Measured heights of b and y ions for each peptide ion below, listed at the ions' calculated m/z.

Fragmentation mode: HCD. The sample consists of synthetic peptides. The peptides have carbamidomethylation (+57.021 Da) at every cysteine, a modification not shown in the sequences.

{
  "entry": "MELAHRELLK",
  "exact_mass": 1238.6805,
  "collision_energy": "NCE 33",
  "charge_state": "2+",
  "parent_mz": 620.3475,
  "mz_values": [147.113, 260.197, 261.090, 373.281, 374.174, 398.245, 433.764, 434.211, 445.212, 490.306, 490.753, 547.295, 554.827, 658.425, 795.484, 866.521, 867.414, 979.605, 980.498, 1093.582, 1108.647],
  "intensity_values": [589, 270, 999, 110, 280, 90, 130, 420, 70, 529, 340, 130, 150, 300, 450, 639, 90, 529, 390, 380, 130],
  "annotation": ["y1", "y2", "b2", "y3", "b3", "y6++", "y7++", "b7++", "b4", "y8++", "b8++", "b9++", "y9++", "y5", "y6", "y7", "b7", "y8", "b8", "b9", "y9"]
}

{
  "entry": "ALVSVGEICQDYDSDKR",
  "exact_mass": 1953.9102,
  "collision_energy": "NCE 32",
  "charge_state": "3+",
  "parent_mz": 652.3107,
  "mz_values": [175.119, 185.128, 284.197, 303.214, 371.229, 418.241, 505.273, 513.728, 593.743, 620.300, 650.285, 714.807, 743.317, 783.363, 792.852, 836.368, 885.902, 898.390, 1026.449, 1186.479, 1299.563, 1428.606, 1485.627],
  "intensity_values": [180, 999, 180, 719, 110, 20, 200, 20, 300, 150, 300, 70, 809, 260, 320, 679, 330, 300, 280, 569, 170, 40, 100],
  "annotation": ["y1", "b2", "b3", "y2", "b4", "y3", "y4", "y8++", "y9++", "y5", "y10++", "y11++", "y12++", "y6", "y13++", "y14++", "y15++", "y7", "y8", "y9", "y10", "y11", "y12"]
}

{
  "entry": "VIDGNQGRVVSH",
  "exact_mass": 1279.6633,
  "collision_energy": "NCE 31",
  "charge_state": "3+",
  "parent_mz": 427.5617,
  "mz_values": [156.077, 213.160, 243.109, 328.187, 342.177, 391.717, 441.246, 448.738, 477.249, 534.763, 563.304, 591.305, 654.368, 782.427, 840.432, 939.501, 1068.518],
  "intensity_values": [999, 140, 430, 30, 50, 30, 20, 70, 340, 959, 20, 270, 140, 70, 20, 60, 40],
  "annotation": ["y1", "b2", "y2", "b3", "y3", "y7++", "y4", "y8++", "y9++", "y10++", "b11++", "y11++", "y6", "y7", "b8", "b9", "y10"]
}

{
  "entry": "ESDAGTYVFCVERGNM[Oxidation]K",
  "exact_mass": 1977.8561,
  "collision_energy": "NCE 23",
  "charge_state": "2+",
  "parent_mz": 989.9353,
  "mz_values": [294.148, 332.109, 465.213, 561.215, 621.314, 709.831, 724.278, 750.356, 760.355, 788.866, 823.347, 824.385, 849.425, 881.898, 916.883, 925.414, 970.415, 1009.455, 1130.446, 1156.524, 1255.592, 1418.656, 1514.658, 1576.725],
  "intensity_values": [130, 80, 100, 150, 250, 100, 120, 200, 180, 240, 290, 999, 130, 240, 160, 290, 80, 300, 80, 749, 310, 190, 110, 120],
  "annotation": ["y2", "b3", "y4", "b6", "y5", "y11++", "b7", "y6", "y12++", "y13++", "b8", "y14++", "y7", "y15++", "b16++", "y16++", "b9", "y8", "b10", "y9", "y10", "y11", "b13", "y13"]
}

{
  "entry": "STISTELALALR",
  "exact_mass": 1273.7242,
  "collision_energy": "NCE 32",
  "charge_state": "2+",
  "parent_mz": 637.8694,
  "mz_values": [175.119, 189.087, 288.203, 302.171, 359.240, 389.203, 472.324, 543.361, 656.445, 785.488, 886.536, 973.568, 1086.652],
  "intensity_values": [100, 220, 60, 60, 140, 40, 170, 340, 370, 300, 430, 999, 200],
  "annotation": ["y1", "b2", "y2", "b3", "y3", "b4", "y4", "y5", "y6", "y7", "y8", "y9", "y10"]
}

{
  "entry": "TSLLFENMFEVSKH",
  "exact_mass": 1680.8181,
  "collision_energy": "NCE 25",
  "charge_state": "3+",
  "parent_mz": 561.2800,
  "mz_values": [156.077, 189.087, 302.171, 371.204, 373.695, 415.255, 439.215, 470.272, 496.237, 562.324, 599.315, 634.292, 690.834, 746.383, 747.376, 790.893, 805.409, 877.424, 936.450, 991.467, 1120.509, 1267.578],
  "intensity_values": [140, 330, 170, 50, 20, 70, 20, 50, 60, 10, 70, 999, 949, 80, 909, 240, 20, 20, 10, 40, 30, 20],
  "annotation": ["y1", "b2", "b3", "y3", "y6++", "b4", "y7++", "y4", "y8++", "b5", "y5", "y10++", "y11++", "y6", "y12++", "y13++", "b7", "y7", "b8", "y8", "y9", "y10"]
}

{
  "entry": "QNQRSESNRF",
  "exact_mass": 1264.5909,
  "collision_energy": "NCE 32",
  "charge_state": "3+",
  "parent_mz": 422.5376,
  "mz_values": [166.086, 243.109, 322.187, 436.230, 448.223, 512.252, 523.262, 569.273, 652.305, 739.337],
  "intensity_values": [50, 60, 90, 370, 360, 470, 999, 659, 170, 320],
  "annotation": ["y1", "b2", "y2", "y3", "y7++", "y8++", "y4", "y9++", "y5", "y6"]
}

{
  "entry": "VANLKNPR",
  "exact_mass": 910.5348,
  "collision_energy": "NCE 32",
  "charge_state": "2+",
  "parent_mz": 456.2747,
  "mz_values": [171.113, 175.119, 272.172, 285.156, 314.200, 371.222, 386.215, 406.741, 514.310, 627.394, 741.437, 812.474],
  "intensity_values": [390, 639, 380, 400, 130, 939, 320, 949, 999, 509, 859, 150],
  "annotation": ["b2", "y1", "y2", "b3", "y5++", "y6++", "y3", "y7++", "y4", "y5", "y6", "y7"]
}